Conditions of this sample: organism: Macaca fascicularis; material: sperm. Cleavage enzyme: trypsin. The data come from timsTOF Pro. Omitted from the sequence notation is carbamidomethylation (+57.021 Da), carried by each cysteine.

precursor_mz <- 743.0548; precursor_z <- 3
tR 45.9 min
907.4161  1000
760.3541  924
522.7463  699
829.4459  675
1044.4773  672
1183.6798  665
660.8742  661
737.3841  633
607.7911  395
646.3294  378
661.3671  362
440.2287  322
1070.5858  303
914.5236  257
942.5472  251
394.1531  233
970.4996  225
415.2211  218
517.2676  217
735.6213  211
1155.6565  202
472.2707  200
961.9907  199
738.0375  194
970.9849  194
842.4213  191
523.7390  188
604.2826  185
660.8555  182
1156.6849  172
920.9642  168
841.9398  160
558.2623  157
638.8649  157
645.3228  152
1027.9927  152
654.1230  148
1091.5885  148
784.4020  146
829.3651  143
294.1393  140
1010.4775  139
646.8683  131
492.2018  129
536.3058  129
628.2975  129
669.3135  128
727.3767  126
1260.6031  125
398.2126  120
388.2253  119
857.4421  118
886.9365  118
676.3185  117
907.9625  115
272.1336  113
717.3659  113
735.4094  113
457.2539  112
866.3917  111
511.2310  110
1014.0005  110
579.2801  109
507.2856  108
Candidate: LADRPYIIAGLHFDQEVNR
Est. probability: 99%
PTMs: none
Formula: C100H155N29O29
Calculated monoisotopic mass: 2226.1546 Da
Precursor error: -5.4 ppm
Bonds covered: 9 of 18
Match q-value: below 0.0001
Precursor neutral mass: 2226.143 Da
Matched peaks:
907.4161  1000 [y7]
760.3541  924 [y6]
522.7463  699 [y8^2]
829.4459  675 [b7]
1044.4773  672 [y8]
1183.6798  665 [b11]
660.8742  661 [b12^2]
737.3841  633 [?]
607.7911  395 [y10^2]
646.3294  378 [?]
661.3671  362 [?]
440.2287  322 [?]
1070.5858  303 [b10]
914.5236  257 [?]
942.5472  251 [?]
394.1531  233 [?]
970.4996  225 [?]
415.2211  218 [?]
517.2676  217 [y4]
735.6213  211 [?]
1155.6565  202 [?]
472.2707  200 [?]
961.9907  199 [?]
738.0375  194 [?]
970.9849  194 [?]
842.4213  191 [?]
523.7390  188 [?]
604.2826  185 [?]
660.8555  182 [?]
1156.6849  172 [?]
920.9642  168 [?]
841.9398  160 [?]
558.2623  157 [?]
638.8649  157 [?]
645.3228  152 [y5]
1027.9927  152 [?]
654.1230  148 [?]
1091.5885  148 [?]
784.4020  146 [?]
829.3651  143 [?]
294.1393  140 [?]
1010.4775  139 [?]
646.8683  131 [?]
492.2018  129 [?]
536.3058  129 [?]
628.2975  129 [y5-NH3]
669.3135  128 [?]
727.3767  126 [?]
1260.6031  125 [?]
398.2126  120 [internal LHF]
388.2253  119 [y3]
857.4421  118 [?]
886.9365  118 [?]
676.3185  117 [?]
907.9625  115 [?]
272.1336  113 [y2-NH3]
717.3659  113 [?]
735.4094  113 [?]
457.2539  112 [?]
866.3917  111 [?]
511.2310  110 [?]
1014.0005  110 [?]
579.2801  109 [y9^2]
507.2856  108 [b9^2]